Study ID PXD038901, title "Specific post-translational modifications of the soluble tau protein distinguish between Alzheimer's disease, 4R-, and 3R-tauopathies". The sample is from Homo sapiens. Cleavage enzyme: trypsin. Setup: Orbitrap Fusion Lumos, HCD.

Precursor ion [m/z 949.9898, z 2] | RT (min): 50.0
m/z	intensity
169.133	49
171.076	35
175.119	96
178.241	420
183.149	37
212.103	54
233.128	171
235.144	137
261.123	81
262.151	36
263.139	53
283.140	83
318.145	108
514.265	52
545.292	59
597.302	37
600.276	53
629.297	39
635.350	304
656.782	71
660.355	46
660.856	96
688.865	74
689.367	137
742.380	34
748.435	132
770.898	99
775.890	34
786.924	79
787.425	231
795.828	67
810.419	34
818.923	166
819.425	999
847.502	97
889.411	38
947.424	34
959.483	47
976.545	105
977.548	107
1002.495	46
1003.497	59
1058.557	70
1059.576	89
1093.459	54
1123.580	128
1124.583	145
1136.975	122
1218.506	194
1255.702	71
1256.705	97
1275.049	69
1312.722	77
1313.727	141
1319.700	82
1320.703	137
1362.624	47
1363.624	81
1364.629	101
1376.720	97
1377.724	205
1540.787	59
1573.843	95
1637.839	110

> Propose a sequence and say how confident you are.
YVPYGPVM[Oxidation]EVLPYLSR
Conf.: high

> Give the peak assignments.
y5 at 635.350 | y14++ at 818.923 | y9 isotope at 1124.583 | a2 at 235.144 | y6 at 748.435 | y9 at 1123.580 | b14 at 1637.839 | PYG internal at 318.145 | y8 isotope at 977.548 | y8 at 976.545 | y7 at 847.502 | y11-CH4SO isotope at 1256.705 | y12 at 1376.720 | y1 at 175.119 | y9-CH4SO at 1059.576 | y11 at 1319.700 | y14-CH4SO++ at 786.924 | y12-CH4SO at 1312.722 | y12++ at 688.865 | y11-CH4SO at 1255.702 | b2 at 263.139 | PYGPV internal at 514.265 | y11++ at 660.355 | y2 at 262.151

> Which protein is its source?
Proline dehydrogenase 1, mitochondrial (PRODH, O43272), residues 548 to 563.

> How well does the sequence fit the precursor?
Computed m/z 949.9897, giving +0.1 ppm error.